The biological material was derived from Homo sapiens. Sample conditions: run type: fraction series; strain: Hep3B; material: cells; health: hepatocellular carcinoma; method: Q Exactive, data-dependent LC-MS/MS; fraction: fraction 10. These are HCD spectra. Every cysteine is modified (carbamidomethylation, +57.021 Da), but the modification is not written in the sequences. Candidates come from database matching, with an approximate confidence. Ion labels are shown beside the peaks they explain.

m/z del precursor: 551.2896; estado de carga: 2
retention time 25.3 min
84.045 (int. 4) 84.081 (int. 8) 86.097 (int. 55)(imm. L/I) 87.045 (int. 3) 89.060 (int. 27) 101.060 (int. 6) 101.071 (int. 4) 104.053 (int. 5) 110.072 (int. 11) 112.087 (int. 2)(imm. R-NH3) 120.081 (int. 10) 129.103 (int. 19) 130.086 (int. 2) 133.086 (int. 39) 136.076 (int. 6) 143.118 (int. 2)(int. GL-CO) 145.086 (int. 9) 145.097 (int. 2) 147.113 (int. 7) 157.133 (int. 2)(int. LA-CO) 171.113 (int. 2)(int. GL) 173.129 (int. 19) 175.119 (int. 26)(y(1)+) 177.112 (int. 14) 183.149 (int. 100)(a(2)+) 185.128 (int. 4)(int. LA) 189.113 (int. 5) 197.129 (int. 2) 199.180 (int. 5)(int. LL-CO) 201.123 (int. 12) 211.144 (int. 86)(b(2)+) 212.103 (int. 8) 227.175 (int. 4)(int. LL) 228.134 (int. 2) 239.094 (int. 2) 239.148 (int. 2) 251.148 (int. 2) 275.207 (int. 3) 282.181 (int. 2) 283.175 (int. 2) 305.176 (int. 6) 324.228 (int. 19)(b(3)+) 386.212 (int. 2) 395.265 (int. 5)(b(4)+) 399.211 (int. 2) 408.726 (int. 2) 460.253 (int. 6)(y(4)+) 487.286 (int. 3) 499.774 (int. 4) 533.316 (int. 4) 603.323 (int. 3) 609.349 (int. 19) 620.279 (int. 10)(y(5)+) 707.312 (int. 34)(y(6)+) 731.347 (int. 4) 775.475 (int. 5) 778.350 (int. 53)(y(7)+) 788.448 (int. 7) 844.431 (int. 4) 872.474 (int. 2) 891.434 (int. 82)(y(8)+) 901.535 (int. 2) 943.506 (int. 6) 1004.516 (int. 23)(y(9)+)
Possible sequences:
#1 PLLASCGLDR: high
PTMs: only the fixed ones
Precursor error: -0.2 ppm
Matched intensity: 63%
Cleavages seen: 7 of 9
Protein: WD repeat-containing protein 74 (WDR74, Q6RFH5)
Protein positions: 282-291
Organism: Homo sapiens
Precursor neutral mass: 1100.565 Da